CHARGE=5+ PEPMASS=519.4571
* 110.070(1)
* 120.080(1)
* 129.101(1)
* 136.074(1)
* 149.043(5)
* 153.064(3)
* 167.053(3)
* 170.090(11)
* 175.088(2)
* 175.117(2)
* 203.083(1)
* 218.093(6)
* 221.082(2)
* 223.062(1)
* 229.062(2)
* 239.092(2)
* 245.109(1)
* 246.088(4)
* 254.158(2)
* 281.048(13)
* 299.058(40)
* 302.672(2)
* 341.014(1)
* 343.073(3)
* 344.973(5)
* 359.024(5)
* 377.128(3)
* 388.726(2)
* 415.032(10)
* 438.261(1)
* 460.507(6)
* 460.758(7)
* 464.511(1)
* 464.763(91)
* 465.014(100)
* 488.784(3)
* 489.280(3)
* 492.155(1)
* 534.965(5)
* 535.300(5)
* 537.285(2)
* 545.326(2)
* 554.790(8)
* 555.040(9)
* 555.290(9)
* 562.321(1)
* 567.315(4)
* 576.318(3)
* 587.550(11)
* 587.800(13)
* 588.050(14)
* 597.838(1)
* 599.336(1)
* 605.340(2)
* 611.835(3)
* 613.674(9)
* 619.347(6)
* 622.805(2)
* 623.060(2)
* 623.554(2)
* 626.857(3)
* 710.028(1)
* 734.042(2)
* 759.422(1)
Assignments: immonium H 110.070, immonium F 120.080, immonium Y 136.074, y1 175.117, y7++ 388.726, y8++ 438.261, y9++ 488.784, y13+++ 489.280, y14+++ 534.965, y4 535.300, y10++ 545.326, y16+++ 619.347, y11++ 626.857, y7-NH3 759.422
Proposed sequence: (+42.01)-M(+15.99)MAAC(+57.02)DPRHGRYLTVAAVFRGR
Probability correct: 55%
Close rivals: (+42.01)-MM(+15.99)AAC(+57.02)DPRHGRYLTVAAVFRGR - 35%
The peaks do not settle the modification site.
Observed mass: 2592.249 Da

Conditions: The sample analysed here came from Homo sapiens. Precursor fragmentation: HCD.